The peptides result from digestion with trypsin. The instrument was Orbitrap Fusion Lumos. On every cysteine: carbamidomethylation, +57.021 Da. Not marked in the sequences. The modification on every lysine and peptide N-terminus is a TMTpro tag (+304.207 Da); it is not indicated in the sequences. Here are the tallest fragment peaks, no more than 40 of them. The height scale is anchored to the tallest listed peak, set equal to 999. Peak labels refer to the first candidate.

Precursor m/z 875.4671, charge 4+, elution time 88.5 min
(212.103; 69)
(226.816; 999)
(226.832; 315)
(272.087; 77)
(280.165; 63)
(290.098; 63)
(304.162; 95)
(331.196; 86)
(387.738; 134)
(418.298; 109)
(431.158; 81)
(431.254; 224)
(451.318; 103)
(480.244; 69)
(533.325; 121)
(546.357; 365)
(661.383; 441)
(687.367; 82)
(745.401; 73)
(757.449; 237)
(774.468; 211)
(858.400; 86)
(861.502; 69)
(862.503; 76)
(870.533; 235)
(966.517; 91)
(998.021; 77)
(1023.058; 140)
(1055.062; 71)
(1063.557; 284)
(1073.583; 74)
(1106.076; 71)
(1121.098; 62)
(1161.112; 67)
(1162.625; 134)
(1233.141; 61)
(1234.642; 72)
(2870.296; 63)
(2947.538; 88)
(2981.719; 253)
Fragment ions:
mz,ion
998.02,y15++
418.30,b1
533.33,b2
661.38,b3
774.47,b4
861.50,b5
1063.56,b7
1162.63,b8
858.40,y8-CH4SO
272.09,internal SSD-H2O
290.10,internal SSD
862.50,b5 isotope
Top candidate: IDQLSSDVQTLNAKVDQLSNDVNAM[+15.9949]R
Conf.: probable, 90%
Next best: n/a
Mods: oxidation on M25
Precursor mass error: +3.2 ppm
Order not shown by the fragments: S6-D7, Q9-L11, N12-R26